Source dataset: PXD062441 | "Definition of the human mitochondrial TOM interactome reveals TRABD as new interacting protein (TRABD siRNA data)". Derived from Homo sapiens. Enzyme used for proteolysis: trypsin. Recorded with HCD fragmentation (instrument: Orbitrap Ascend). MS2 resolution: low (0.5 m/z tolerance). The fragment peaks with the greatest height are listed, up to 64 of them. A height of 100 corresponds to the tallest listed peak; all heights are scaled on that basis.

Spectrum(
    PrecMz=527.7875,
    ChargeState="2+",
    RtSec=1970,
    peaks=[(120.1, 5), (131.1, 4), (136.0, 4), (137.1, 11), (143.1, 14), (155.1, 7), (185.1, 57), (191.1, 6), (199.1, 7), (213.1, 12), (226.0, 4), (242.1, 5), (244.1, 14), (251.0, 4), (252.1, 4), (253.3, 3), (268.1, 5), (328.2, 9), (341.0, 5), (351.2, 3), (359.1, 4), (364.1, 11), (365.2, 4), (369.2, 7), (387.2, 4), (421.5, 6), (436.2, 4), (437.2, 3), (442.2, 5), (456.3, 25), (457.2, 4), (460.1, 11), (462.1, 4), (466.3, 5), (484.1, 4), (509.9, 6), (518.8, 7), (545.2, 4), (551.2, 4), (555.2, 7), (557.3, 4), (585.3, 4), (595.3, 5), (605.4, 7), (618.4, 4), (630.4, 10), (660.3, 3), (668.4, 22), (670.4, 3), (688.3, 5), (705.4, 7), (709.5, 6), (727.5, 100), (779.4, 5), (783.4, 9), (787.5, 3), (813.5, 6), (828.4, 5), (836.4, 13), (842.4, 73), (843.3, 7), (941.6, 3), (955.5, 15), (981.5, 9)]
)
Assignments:
ion	m/z
y(6)	727.5
y(7)	842.4
a(2)	185.1
b(6)-H2O	668.4
y(8)	955.5
b(2)	213.1
y(6)++	364.1
y(1)-H2O	137.1
y(5)	630.4
b(3)	328.2
y(3)	369.2
y(1)	155.1
y(7) isotope	843.3
p-H2O++	518.8
y(6)-H2O	709.5
b(7)	787.5
Possible identities:
  VLDPTC[Carbamidomethyl]TIK[Label:13C(6)15N(2)]: 99%
Monoisotopic mass: 1053.5620 Da; Precursor mass error: -1.5 ppm; Bond coverage: 7 of 8; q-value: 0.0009; Order not fixed by the main ion series: T5-C6